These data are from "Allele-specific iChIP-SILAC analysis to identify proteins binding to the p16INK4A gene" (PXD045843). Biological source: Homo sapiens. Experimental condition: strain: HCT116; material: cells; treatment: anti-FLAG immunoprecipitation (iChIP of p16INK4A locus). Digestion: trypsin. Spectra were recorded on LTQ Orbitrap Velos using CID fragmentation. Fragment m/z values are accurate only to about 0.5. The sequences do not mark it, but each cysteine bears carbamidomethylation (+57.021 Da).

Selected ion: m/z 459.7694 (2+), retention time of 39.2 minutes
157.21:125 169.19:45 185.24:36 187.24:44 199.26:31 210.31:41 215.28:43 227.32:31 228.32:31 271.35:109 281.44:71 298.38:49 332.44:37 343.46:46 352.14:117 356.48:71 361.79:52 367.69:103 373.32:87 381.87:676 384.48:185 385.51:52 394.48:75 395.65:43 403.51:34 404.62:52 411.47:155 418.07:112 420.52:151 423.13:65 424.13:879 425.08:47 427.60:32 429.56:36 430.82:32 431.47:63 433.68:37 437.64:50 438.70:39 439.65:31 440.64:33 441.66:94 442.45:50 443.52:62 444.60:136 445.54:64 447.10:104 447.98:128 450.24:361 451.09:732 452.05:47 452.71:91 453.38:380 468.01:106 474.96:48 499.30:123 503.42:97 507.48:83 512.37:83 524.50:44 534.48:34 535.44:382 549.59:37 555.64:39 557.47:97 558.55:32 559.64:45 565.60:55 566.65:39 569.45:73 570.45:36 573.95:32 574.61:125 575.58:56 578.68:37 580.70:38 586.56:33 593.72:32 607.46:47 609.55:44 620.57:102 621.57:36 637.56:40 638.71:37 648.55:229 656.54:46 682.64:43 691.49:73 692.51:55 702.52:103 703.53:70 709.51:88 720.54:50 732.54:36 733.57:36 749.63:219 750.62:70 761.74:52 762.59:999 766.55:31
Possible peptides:
1) GVNLDPLGK[Label:13C(6)]	very strong
Mods: a heavy SILAC label on K9; Theoretical neutral mass: 917.5278 Da; Precursor error: -3.8 ppm; Share of listed intensity explained: 38%; Cleavages seen: 6 of 8; Protein match: 28S rRNA (cytosine(4447)-C(5))-methyltransferase (NOP2, P46087); Organism: Homo sapiens; Observed mass: 917.524 Da; Order not fixed by the main ion series: G1-V2, P6-L7
Assignments: 157.21 -> b2; 210.31 -> y2; 271.35 -> b3; 381.87 -> y7++; 384.48 -> b4; 385.51 -> b4 13C; 420.52 -> y4; 451.09 -> p-H2O++; 499.30 -> b5; 535.44 -> y5; 648.55 -> y6; 691.49 -> b7-H2O; 709.51 -> b7; 762.59 -> y7; 766.55 -> b8